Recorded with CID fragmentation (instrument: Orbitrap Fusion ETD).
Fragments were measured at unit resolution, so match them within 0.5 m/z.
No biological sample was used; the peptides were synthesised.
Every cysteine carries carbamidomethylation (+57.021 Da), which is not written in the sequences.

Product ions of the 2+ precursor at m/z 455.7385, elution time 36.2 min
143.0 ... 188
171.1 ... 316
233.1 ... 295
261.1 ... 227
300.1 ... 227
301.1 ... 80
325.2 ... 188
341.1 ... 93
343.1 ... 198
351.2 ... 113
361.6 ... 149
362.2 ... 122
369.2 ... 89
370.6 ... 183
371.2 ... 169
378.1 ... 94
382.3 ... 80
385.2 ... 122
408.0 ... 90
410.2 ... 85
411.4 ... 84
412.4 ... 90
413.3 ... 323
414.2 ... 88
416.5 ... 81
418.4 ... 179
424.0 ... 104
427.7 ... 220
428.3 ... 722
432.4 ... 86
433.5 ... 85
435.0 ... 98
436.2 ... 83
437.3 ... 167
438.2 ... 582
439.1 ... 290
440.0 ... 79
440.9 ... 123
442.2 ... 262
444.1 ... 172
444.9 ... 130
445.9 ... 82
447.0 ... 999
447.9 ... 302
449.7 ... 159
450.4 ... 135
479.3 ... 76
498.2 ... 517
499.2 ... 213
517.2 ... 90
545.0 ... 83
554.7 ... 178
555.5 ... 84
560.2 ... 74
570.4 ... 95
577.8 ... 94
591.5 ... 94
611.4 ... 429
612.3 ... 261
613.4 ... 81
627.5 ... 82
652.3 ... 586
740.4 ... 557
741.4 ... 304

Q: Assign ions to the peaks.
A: {"351.2": "y3 +M[Oxidation]GK", "498.2": "y4 +F", "611.4": "y5 +L", "740.4": "y6 +E", "171.1": "b2 +GL", "300.1": "b3 +E", "413.3": "b4 +L", "560.2": "b5 +F", "143.0": "a2", "447.0": "prec-18(2+)", "414.2": "b4 13C", "499.2": "y4 13C", "741.4": "y6 13C"}

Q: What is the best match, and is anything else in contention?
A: GLELFM[Oxidation]GK (prob. 0.99)

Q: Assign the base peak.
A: m/z 447.0 is assigned as prec-18(2+), that is, the whole peptide after loss of water.

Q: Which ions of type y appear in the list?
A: y3, y4, y5 and y6.

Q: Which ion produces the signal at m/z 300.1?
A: Assignment for m/z 300.1: b3, i.e. the first 3 residues (GLE), charge 1+.